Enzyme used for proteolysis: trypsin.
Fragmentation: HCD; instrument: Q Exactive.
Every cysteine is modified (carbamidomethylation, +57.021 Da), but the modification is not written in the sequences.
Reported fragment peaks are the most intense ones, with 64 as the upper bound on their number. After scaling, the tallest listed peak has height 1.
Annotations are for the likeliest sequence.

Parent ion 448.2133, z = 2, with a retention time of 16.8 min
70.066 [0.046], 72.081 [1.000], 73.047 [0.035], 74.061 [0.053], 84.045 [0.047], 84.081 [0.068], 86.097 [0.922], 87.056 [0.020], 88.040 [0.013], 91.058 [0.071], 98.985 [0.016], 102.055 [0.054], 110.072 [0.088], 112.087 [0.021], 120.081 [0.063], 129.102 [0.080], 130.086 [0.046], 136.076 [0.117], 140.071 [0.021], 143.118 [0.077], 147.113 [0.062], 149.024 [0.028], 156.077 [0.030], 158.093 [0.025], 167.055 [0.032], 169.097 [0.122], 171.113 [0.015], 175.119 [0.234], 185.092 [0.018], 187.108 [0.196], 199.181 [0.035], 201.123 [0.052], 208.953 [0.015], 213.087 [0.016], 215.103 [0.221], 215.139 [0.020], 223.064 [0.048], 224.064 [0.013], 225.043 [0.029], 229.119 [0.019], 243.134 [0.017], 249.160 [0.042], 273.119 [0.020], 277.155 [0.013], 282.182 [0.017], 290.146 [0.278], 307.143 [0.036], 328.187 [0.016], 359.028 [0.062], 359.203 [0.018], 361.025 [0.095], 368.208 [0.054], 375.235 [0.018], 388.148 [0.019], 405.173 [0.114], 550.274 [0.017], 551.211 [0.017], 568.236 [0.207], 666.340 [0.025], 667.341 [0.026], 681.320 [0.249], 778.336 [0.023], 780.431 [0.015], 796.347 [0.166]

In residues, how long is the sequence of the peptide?
It has 7 residues.

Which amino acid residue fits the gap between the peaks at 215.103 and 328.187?
The separation is 113.084, consistent with leucine or isoleucine (L/I) at residue mass 113.084.

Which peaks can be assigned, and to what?
- 72.081: imm. V
- 86.097: imm. L/I
- 290.146: y2
- 681.320: y5
- 175.119: y1
- 215.103: b2
- 568.236: y4
- 187.108: a2
- 796.347: y6
- 136.076: imm. Y
- 405.173: y3
- 201.123: internal DL-CO
- 249.160: internal LY-CO
- 158.093: y1-NH3
- 778.336: y6-H2O
- 112.087: imm. R-NH3
- 273.119: y2-NH3
- 388.148: y3-NH3
- 229.119: internal DL
- 551.211: y4-NH3
- 328.187: b3
- 88.040: imm. D
- 277.155: internal LY

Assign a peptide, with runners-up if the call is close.
1. VDLYDDR, probability 99%

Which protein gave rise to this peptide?
Methyl-coenzyme M reductase I subunit beta (mcrB, O27236, Methanothermobacter thermautotrophicus), residues 8 to 14.